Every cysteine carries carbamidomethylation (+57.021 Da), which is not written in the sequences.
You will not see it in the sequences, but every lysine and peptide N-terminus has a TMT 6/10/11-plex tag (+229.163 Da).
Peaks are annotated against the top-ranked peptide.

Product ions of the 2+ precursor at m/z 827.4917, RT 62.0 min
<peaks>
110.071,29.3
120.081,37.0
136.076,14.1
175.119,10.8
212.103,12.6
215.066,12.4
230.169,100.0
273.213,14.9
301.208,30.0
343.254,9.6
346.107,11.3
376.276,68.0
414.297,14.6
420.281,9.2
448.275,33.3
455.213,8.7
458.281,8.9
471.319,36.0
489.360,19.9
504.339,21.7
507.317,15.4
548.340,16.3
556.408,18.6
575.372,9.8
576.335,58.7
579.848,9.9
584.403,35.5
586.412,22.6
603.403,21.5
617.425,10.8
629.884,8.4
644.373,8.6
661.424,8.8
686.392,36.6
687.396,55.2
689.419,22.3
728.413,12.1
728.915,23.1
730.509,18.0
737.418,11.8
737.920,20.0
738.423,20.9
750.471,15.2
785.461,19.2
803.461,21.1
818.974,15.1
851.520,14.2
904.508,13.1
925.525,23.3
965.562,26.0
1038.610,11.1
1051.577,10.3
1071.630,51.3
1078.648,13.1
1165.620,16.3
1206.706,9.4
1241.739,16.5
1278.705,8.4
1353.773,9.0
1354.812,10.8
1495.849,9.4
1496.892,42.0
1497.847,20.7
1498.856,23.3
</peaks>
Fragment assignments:
376.276  y1 +K
489.360  y2 +L
603.403  y3 +N
750.471  y4 +F
851.520  y5 +T
965.562  y6 +N
1078.648  y7 +I
1206.706  y8 +Q
1353.773  y9 +F
301.208  b1 +A
448.275  b2 +F
576.335  b3 +Q
689.419  b4 +I
803.461  b5 +N
904.508  b6 +T
1051.577  b7 +F
1165.620  b8 +N
1278.705  b9 +L
273.213  a1
420.281  a2
548.340  a3
661.424  a4
818.974  p-NH3 2+
120.081  imm(F)
230.169  tag ion
Match: AFQINTFNLK
Confidence: 0.99
Alternatives: -
PTMs: only the fixed ones | Calculated mass: 1652.9656 Da | Explained intensity: 45% | Cleavages seen: 9 of 9 | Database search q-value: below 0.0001 | Organism: Mus musculus | Order not shown by the fragments: none

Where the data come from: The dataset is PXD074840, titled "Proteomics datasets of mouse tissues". Origin (species): Mus musculus. Recorded for this sample: strain: C57BL/6N; sex: male and female mixed in TMT set. The proteins underwent trypsin digestion. Run on Orbitrap Exploris 240, fragmented with HCD.